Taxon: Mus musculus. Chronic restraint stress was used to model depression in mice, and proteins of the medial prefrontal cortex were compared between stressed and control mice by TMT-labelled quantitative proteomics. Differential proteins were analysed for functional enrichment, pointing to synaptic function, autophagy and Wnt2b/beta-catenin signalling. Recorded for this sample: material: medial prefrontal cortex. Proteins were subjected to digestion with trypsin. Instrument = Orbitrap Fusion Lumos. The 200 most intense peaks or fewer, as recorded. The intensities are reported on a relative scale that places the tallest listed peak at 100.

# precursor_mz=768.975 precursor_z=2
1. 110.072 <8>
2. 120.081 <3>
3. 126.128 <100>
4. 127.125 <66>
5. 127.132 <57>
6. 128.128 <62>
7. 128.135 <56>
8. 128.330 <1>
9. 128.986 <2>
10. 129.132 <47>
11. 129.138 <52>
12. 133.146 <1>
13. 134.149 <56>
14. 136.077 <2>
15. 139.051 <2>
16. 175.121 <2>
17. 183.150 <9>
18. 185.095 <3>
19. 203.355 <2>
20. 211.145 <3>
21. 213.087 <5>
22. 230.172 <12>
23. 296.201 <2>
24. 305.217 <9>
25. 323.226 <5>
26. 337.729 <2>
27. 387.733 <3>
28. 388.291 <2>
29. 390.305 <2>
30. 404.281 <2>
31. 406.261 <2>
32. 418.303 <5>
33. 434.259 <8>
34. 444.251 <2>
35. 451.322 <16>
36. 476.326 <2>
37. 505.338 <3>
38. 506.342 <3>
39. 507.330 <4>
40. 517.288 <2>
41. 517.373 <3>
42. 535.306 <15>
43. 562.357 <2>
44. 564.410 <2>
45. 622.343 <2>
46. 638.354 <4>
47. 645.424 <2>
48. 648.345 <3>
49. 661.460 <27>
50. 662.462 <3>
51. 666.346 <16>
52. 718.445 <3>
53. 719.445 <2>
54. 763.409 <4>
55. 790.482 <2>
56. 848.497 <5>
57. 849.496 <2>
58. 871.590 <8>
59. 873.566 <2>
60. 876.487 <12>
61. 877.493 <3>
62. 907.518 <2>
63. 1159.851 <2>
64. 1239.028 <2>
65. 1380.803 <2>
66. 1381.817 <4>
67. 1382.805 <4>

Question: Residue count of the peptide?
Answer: Peptide length = 8 residues.

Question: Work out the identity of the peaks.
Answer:
reporter ion 126.128
reporter ion 127.125
reporter ion 127.132
reporter ion 128.128
reporter ion 128.135
reporter ion 129.132
reporter ion 129.138
reporter ion 133.146
reporter ion 134.149
internal PL-CO 183.150
internal PL 211.145
whole tag 305.217
a1 406.261
b1 434.259
y1 451.322
b2 535.306
y2 564.410
a3 638.354
b3-H2O 648.345
y3 661.460
y3 M+1 662.462
b3 666.346
b4 763.409
a5 848.497
a5 M+1 849.496
y5 871.590
b5 876.487
b5 M+1 877.493

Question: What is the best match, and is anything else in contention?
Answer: [TMTpro]-ETMPLPLK[TMTpro] (very strong, 99%)

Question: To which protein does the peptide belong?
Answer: Regulator of G-protein signaling 7-binding protein (Rgs7bp, Q8BQP9), residues 218 to 225.

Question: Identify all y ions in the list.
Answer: y1, y2, y3 and y5.

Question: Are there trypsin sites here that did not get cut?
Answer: No missed cleavages.